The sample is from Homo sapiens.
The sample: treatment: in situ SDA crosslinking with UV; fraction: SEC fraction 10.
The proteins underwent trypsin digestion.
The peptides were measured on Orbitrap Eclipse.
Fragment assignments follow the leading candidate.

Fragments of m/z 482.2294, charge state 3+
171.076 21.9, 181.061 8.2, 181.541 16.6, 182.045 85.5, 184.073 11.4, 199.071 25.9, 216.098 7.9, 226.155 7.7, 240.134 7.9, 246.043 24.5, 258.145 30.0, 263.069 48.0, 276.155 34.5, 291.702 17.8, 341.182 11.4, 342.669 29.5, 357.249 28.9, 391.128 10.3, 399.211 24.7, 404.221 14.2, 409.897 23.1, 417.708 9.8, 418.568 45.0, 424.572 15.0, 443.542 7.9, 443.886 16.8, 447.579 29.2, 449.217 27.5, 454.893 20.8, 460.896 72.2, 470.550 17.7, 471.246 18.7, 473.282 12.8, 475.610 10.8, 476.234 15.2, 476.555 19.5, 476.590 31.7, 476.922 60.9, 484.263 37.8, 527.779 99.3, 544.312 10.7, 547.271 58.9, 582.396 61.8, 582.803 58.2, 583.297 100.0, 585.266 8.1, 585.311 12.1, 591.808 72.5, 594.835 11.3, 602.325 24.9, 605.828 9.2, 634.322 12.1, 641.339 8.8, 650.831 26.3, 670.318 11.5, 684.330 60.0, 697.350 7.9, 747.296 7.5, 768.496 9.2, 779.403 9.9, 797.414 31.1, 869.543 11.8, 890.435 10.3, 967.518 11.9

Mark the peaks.
* 276.155 = y2
* 476.234 = y4
* 547.271 = y5
* 684.330 = y6
* 342.669 = y6(2+)
* 797.414 = y7
* 399.211 = y7(2+)
* 967.518 = y9
* 484.263 = y9(2+)
* 527.779 = y10(2+)
* 591.808 = y11(2+)
* 443.886 = y12(3+)
* 263.069 = b2
* 391.128 = b3
* 585.266 = b11(2+)
* 258.145 = y2-18
* 779.403 = y7-18
* 582.803 = y11-18(2+)
* 583.297 = y11-17(2+)
* 199.071 = b2-64
* 697.350 = b7-64
* 460.896 = prec-64(3+)
* 476.555 = prec-17(3+)
* 216.098 = internal QS

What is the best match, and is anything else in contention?
DM[Oxidation]QSGIIHAAEEK - very strong, 99%